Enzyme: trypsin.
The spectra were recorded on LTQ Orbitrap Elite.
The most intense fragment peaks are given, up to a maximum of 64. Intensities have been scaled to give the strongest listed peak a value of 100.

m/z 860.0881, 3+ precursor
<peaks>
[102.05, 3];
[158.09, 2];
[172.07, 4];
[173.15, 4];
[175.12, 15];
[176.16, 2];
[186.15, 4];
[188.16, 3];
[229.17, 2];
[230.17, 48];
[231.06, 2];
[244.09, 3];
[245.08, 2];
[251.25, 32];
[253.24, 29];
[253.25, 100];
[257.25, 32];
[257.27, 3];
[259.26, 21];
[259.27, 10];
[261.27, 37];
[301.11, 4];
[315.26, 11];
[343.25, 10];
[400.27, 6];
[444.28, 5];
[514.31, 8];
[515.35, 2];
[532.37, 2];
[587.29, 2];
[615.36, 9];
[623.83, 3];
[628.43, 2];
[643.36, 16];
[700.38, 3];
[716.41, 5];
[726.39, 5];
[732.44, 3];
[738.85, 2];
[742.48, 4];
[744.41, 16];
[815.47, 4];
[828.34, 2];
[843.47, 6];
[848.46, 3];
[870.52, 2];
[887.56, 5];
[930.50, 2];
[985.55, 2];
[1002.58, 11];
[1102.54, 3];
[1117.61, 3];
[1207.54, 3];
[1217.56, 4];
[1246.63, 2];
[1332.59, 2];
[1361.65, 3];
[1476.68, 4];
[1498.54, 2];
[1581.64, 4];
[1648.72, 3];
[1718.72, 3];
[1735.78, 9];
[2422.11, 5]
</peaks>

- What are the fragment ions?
  y1 = 175.12, y2 = 532.37, y5 = 887.56, y5++ = 444.28, y6 = 1002.58, y7 = 1117.61, y8 = 1246.63, y8++ = 623.83, y10++ = 738.85, y13 = 1735.78, b1 = 343.25, b2 = 400.27, b3 = 514.31, b4 = 643.36, b5 = 744.41, b6 = 843.47, b7 = 930.50, b9 = 1102.54, b10 = 1217.56, b11 = 1332.59, y1-NH3 = 158.09, y2-NH3 = 515.35, y3-NH3 = 628.43, y4-NH3 = 742.48, y5-NH3 = 870.52, y6-NH3 = 985.55, b5-H2O = 726.39, a1 = 315.26, a4 = 615.36, a5 = 716.41, a6 = 815.47, int GNE = 301.11, imm. E = 102.05, tag ion = 230.17

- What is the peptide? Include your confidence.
  [+229.1629]-LGNETVSGDDDEDDQNLK[+229.1629]R [0.99]

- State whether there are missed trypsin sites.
  Missed after K18; count 1.

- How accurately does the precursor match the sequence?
  m/z calculated: 860.0926. Resulting error: -5.2 ppm.

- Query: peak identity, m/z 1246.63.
  Identity of m/z 1246.63: y8 - the last 8 residues (EDDQNLKR), charge 1+.